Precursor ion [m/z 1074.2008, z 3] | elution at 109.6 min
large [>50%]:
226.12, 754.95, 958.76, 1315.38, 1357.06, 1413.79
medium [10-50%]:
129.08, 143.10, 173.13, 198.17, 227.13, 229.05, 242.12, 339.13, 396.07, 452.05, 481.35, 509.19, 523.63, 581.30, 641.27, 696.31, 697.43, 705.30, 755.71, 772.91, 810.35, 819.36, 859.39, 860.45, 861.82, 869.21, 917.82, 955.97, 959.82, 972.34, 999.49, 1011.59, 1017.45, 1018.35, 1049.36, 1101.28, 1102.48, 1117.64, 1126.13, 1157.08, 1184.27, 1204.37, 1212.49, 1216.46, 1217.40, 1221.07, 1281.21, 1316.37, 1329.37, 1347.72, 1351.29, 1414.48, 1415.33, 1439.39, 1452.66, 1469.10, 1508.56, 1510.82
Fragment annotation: 452.05 [y4], 581.30 [y5], 696.31 [y6], 859.39 [y7], 972.34 [y8], 1101.28 [y9], 1315.38 [y11], 1414.48 [y12], 1157.08 [y20(2+)], 1221.07 [y22(2+)], 1357.06 [y25(2+)], 1017.45 [y28(3+)], 396.07 [b4], 509.19 [b5], 1347.72 [y25-18(2+)], 819.36 [b9-18], 143.10 [a2], 1216.46 [y10 or b13], 860.45 [y7 13C], 1102.48 [y9 13C], 1316.37 [y11 13C], 1415.33 [y12 13C]
Leading candidate: GLPQLGTLGAGNHYAEVQVVDEIYDEYAAK [fairly high]
Mods: none
Formula: C144H218N36O48
Theoretical neutral mass: 3219.5724 Da
Precursor error: +2.5 ppm
Cleavages seen: 13 of 29
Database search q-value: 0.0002
Species: Xenopus laevis
Observed mass: 3219.581 Da
Order not fixed by the main ion series: G1-L2, P3-Q4, G6-L8, G9-A10, G11-Q18, V20-D21, Y27-K30

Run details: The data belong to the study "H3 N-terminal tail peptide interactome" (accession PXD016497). The analysed material came from Xenopus laevis. Sample details: material: egg extract; extract: biotinylated H3.3 N-terminal tail peptide pull-down, streptavidin beads. Digestion protease: trypsin. Recorded with HCD fragmentation (instrument: Orbitrap Fusion). Fragment masses are of low resolution, good to about 0.5 m/z.